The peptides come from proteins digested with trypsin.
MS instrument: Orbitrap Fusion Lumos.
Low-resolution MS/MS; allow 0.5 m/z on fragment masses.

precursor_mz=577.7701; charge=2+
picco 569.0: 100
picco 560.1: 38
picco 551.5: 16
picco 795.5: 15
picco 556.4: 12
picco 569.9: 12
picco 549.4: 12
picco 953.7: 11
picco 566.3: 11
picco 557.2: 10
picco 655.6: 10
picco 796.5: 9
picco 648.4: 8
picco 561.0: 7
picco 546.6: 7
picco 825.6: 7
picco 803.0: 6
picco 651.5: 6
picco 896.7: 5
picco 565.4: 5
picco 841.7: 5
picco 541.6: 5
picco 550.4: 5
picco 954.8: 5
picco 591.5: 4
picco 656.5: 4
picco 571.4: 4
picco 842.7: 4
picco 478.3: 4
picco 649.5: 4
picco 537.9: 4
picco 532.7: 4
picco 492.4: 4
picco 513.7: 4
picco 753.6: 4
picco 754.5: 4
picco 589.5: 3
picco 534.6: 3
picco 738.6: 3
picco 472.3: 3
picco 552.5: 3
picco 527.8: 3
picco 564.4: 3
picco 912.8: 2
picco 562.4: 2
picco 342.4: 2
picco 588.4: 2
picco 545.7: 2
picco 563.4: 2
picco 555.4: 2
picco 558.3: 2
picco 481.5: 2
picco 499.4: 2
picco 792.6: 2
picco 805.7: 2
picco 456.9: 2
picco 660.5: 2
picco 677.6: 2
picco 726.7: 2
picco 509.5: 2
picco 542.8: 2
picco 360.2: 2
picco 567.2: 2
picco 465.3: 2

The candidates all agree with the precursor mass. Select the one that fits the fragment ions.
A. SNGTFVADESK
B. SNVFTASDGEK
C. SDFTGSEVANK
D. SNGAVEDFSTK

A
Counting the matched b and y ions gives 10 for A, 3 for B, 3 for C and 6 for D.

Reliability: 0.99
Interpreted peaks: 360.2 = b4 | 478.3 = y4 | 549.4 = y5 | 550.4 = y5 13C | 569.0 = precursor-H2O^2 | 588.4 = b6-H2O | 589.5 = b6-NH3 | 648.4 = y6 | 660.5 = b7-NH3 | 795.5 = y7 | 796.5 = y7 13C | 953.7 = y9 | 954.8 = y9 13C